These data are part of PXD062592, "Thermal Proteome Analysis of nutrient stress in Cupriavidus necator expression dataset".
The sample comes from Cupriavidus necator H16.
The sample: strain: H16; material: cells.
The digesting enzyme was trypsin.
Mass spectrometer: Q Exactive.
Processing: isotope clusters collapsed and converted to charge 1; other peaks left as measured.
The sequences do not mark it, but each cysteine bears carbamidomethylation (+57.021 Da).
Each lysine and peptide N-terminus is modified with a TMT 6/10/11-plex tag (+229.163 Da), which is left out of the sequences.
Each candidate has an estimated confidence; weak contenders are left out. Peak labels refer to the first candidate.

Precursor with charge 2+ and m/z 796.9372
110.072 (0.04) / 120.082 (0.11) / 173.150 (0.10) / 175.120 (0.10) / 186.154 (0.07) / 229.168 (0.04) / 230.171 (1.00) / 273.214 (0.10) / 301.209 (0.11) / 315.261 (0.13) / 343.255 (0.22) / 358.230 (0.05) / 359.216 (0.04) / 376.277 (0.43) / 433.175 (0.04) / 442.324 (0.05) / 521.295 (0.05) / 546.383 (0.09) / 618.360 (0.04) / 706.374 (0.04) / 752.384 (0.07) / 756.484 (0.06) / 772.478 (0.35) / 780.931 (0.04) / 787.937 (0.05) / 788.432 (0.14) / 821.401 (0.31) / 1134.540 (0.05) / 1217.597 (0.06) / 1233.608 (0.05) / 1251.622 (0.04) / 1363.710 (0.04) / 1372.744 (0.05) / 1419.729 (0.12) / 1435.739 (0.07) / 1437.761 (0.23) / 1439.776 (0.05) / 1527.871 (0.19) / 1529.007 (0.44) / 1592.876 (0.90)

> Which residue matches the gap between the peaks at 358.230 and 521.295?
For a gap of 163.065, the match is tyrosine (Y), with residue mass 163.063.

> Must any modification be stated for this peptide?
None to report.

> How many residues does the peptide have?
Residue count: 11.

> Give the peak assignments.
376.277 y1, 546.383 y3, 772.478 y5, 301.209 b1, 358.230 b2, 521.295 b3, 706.374 b5, 821.401 b6, 1217.597 b10, 273.214 a1, 787.937 precursor-H2O^2, 788.432 precursor-NH3^2, 1592.876 precursor, 230.171 cleaved tag

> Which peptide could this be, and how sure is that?
AGYANDPEGLK
Certainty: 99%

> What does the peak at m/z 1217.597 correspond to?
That's b10 at m/z 1217.597, in other words the first 10 residues (AGYANDPEGL), charge 1+.

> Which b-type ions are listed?
b1, b2, b3, b5, b6 and b10.

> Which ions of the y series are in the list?
y1, y3 and y5.